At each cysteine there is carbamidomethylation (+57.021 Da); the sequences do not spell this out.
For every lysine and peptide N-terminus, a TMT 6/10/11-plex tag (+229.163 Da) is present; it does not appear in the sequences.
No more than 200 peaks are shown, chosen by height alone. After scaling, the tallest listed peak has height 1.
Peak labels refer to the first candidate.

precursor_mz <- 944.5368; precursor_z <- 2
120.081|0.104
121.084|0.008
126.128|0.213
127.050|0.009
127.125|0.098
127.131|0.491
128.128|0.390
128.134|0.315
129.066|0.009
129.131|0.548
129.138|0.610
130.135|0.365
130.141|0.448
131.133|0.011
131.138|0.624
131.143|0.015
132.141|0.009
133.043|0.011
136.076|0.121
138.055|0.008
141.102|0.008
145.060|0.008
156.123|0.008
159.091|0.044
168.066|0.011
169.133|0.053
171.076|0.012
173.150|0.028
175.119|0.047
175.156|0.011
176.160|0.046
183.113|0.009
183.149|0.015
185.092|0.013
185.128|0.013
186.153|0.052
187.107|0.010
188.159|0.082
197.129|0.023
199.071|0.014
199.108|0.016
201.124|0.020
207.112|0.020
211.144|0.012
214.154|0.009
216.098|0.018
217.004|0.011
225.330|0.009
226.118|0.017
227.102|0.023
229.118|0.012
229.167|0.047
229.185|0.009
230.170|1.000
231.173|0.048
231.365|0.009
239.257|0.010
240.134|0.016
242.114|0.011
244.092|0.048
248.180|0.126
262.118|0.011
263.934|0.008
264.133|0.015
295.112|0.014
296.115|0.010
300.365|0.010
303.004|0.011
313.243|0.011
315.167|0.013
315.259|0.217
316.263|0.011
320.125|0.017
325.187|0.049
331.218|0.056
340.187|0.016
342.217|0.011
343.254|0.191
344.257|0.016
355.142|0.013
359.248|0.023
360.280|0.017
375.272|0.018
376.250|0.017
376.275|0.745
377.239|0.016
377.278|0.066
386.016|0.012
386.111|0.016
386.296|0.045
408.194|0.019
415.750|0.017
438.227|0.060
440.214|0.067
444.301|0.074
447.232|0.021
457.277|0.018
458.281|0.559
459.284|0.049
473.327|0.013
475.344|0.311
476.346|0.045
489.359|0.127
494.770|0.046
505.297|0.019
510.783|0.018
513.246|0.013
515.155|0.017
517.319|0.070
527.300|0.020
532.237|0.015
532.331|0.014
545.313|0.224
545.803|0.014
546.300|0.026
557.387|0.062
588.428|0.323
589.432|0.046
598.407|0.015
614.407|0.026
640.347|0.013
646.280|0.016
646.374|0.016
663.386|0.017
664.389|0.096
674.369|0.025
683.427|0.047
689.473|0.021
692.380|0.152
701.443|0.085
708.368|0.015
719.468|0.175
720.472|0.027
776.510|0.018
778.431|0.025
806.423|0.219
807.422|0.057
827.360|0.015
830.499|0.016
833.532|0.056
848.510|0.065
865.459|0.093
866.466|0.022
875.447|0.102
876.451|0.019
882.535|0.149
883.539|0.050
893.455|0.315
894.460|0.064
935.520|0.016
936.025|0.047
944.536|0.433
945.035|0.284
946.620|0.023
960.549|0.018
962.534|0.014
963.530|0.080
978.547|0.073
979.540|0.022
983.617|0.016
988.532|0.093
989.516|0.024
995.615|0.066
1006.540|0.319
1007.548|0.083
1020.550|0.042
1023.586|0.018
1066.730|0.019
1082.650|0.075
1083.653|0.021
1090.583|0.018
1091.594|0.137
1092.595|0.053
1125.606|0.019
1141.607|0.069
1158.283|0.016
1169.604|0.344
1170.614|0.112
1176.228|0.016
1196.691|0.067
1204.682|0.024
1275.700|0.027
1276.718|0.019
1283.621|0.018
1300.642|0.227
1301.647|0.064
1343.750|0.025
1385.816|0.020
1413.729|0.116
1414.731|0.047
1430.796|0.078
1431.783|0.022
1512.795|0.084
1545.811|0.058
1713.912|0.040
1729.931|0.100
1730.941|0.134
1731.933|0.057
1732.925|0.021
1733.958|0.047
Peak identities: y1 +K (376.275), y2 +V (475.344), y3 +L (588.428), y4 +M (719.468), y5 +Y (882.535), y6 +L (995.615), y7 +S (1082.650), y8 +N (1196.691), y9 +F (1343.750), y10 +S (1430.796), y11 +D (1545.811), b1 +I (343.254), b2 +D (458.281), b3 +S (545.313), b4 +F (692.380), b5 +N (806.423), b6 +S (893.455), b7 +L (1006.540), b8 +Y (1169.604), b9 +M (1300.642), b10 +L (1413.729), b11 +V (1512.795), y1-NH3 (359.248), b3-H2O (527.300), b4-H2O (674.369), b6-H2O (875.447), b7-H2O (988.532), b7-NH3 (989.516), b9-NH3 (1283.621), a1 (315.259), a3 (517.319), a4 (664.389), a5 (778.431), a6 (865.459), a7 (978.547), a8 (1141.607), parent-NH3^2 (936.025), parent^2 (944.536), internal SL-H2O (183.113), internal SL (201.124), internal FN (262.118), internal YM (295.112), internal NSL (315.167), internal LYM (408.194), imm(F) (120.081), imm(Y) (136.076), tag ion (230.170), reporter (126.128), reporter (127.125), reporter (127.131), reporter (128.128), reporter (128.134), reporter (129.131), reporter (129.138), reporter (130.135), reporter (130.141), reporter (131.133), reporter (131.138), reporter (131.143), imm(F) iso1 (121.084), reporter iso1 (132.141), tag ion iso1 (231.173), a1 iso1 (316.263), b1 iso1 (344.257), y1 iso1 (377.278), b2 iso1 (459.284), y2 iso1 (476.346), y3 iso1 (589.432), y4 iso1 (720.472), b5 iso1 (807.422), a6 iso1 (866.466), b6-H2O iso1 (876.451), y5 iso1 (883.539), b6 iso1 (894.460), parent^2 iso1 (945.035), b7 iso1 (1007.548), y7 iso1 (1083.653), b8 iso1 (1170.614), b9 iso1 (1301.647), b10 iso1 (1414.731)
Match: IDSFNSLYMLVK
How sure: 0.99
Mods: only the fixed ones
Mass error: +0.5 ppm
Bonds covered: 11 of 11
From protein: Exocyst complex component 1 (EXOC1, Q9NV70)
Residues: 604-615
Order taken from the database: none

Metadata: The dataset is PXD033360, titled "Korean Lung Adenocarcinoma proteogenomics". The sample was prepared from Homo sapiens. Sample conditions: material: lung tissue; clinical group: never-smoker lung adenocarcinoma without EGFR or ALK alteration; extract: tryptic peptides, high-pH reversed-phase fraction, global proteome; fraction: 1. Proteins were subjected to digestion with trypsin. Setup: Q Exactive, HCD.